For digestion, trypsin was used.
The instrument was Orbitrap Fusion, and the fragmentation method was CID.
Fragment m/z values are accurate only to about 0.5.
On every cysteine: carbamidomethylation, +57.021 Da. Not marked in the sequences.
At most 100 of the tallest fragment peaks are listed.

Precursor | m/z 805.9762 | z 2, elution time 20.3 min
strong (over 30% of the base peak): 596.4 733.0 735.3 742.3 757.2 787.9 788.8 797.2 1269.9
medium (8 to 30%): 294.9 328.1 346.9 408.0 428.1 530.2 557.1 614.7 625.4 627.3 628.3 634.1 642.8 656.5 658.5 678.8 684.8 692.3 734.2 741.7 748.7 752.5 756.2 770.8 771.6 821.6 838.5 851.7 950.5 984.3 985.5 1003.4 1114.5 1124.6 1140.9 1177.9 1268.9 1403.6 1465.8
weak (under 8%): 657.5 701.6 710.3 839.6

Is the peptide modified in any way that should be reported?
None.

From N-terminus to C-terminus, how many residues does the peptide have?
Length: 14 residues.

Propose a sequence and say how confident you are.
VEVAVEKNDRKPVK (prob. 99%)

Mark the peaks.
m/z 328.1: b3+
m/z 557.1: y9++
m/z 627.3: y5+ or b6+
m/z 733.0: b13++
m/z 742.3: y6+
m/z 797.2: p-H2O++
m/z 838.5: y7-H2O+
m/z 839.6: y7-H2O+ 13C
m/z 984.3: b9+ or y8+

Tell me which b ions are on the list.
b3 and b13.

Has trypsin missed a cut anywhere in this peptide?
Missed cleavage count: 2; located after K7 and R10.